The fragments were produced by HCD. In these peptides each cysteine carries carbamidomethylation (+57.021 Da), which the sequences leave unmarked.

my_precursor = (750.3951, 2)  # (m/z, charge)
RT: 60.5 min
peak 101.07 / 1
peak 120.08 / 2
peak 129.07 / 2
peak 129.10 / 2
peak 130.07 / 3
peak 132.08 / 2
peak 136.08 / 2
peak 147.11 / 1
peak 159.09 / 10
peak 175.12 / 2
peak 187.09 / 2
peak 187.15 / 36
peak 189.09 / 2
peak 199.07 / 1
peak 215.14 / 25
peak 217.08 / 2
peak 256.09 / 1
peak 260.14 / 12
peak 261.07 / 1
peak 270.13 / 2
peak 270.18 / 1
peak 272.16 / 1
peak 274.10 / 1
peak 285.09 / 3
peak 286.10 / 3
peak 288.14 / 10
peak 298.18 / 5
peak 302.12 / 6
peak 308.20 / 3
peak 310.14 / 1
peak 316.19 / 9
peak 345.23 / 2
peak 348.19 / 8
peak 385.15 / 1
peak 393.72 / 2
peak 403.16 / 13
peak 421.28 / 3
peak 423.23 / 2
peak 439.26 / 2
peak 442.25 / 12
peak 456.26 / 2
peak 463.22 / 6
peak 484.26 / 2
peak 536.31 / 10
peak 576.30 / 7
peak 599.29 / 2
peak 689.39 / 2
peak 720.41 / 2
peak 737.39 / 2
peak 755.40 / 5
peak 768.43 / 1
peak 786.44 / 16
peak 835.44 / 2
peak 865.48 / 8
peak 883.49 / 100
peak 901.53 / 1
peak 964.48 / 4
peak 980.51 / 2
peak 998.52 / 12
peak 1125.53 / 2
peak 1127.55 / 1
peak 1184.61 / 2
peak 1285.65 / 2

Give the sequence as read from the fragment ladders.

The uncharged mass of the precursor at m/z 750.3951 (2+) is 1498.776 Da.

The y ions, taken from the C-terminus, build up from water plus a proton (19.018):
y1 147.11: +128.09 = K
y? 348.19: +201.08 = a gap that may be N + S (this step gives no order)
y? 463.22: +115.03 = D
y? 576.30: +113.08 = L/I
y? 689.39: +113.09 = L/I
y? 786.44: +97.05 = P
y? 883.49: +97.05 = P
y? 998.52: +115.03 = D
y? 1184.61: +186.09 = W
y? 1285.65: +101.04 = T
Difference between MH+ and the last y ion: 214.13 = a gap that may be L/I + T (this step gives no order)

The b series is read from the N-terminus and starts from a proton (1.007):
b2 215.14: +214.13 = a gap that may be L/I + T (this step gives no order)
b3 316.19: +101.05 = T

Sequence with mass gaps: [214.13]TWDPPLLD[201.08]K. Each L may be isoleucine.

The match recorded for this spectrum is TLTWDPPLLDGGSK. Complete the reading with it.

Gap 214.13 -> TL (214.132)
Gap 201.08 -> GGS (201.075)
Its calculated mass is 1498.767 Da, and the precursor gives 1498.776.

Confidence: 0.99
Assignments: 883.49 [y9] | 187.15 [a2] | 215.14 [b2] | 786.44 [y8] | 403.16 [int(TWD)] | 998.52 [y10] | 442.25 [y9++] | 260.14 [int(TW-CO)] | 536.31 [int(PPLLD)] | 159.09 [imm(W)] | 288.14 [int(TW)] | 316.19 [b3] | 348.19 [y4] | 865.48 [y9-H2O] | 576.30 [y6] | 463.22 [y5] | 302.12 [int(WD)] | 298.18 [b3-H2O] | 308.20 [int(PPL)] | 421.28 [int(PPLL)] | 599.29 [b5-H2O] | 689.39 [y7] | 1184.61 [y11] | 1285.65 [y12] | 484.26 [b4-H2O] | 270.13 [int(TW-H2O)] | 129.10 [y1-H2O] | 393.72 [y8++] | 423.23 [int(DPPL)] | 980.51 [y10-H2O] | 439.26 [int(PLLD)] | 147.11 [y1] | 385.15 [int(TWD-H2O)] | 310.14 [int(DPP)] | 768.43 [y8-H2O]